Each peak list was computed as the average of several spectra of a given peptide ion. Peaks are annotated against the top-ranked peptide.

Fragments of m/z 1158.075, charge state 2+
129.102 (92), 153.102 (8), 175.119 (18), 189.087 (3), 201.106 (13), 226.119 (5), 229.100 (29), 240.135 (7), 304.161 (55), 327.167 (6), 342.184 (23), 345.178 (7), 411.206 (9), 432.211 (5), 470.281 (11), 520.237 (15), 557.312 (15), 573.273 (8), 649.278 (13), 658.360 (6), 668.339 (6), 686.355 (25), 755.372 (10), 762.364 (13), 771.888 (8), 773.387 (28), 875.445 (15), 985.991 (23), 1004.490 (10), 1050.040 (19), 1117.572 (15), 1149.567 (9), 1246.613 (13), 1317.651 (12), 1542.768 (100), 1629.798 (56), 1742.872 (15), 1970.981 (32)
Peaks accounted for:
mz,ion
1542.768,y(13)
1629.798,y(14)
304.161,y(2)
1970.981,y(17)
229.100,internal PM
773.387,b(7)
686.355,b(6)
342.184,internal PML
985.991,y(17)(2+)
1050.040,y(18)(2+)
175.119,y(1)
1117.572,y(9)
875.445,y(7)
1742.872,y(15)
520.237,y(4)
201.106,internal PM-CO
649.278,y(5)
762.364,y(6)
1246.613,y(10)
1317.651,y(11)
470.281,internal KPML
755.372,b(7)-H2O
1004.490,y(8)
1149.567,precursor-NH3(2+)
573.273,b(5)
771.888,y(13)(2+)
345.178,b(3)
668.339,b(6)-H2O
658.360,a(6)
327.167,b(3)-H2O
226.119,internal PQ
189.087,a(2)
Best candidate: SEKPMLSPQAELELLETDER (99%)
PTMs: none
Chemical formula: C98H163N25O37S
Calculated mass: 2314.1362 Da
Intensity explained: 82%
Bonds covered: 15 of 19
Source protein: Der GTPase-activating protein YihI (yihI, P0A8H6)
Position in protein: 88-107
Protein's organism: Escherichia coli
Stretches of unproven order: S1-E2, P4-M5, P8-Q9, T17-D18

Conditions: Sample organism: Escherichia coli. Precursors were fragmented using HCD.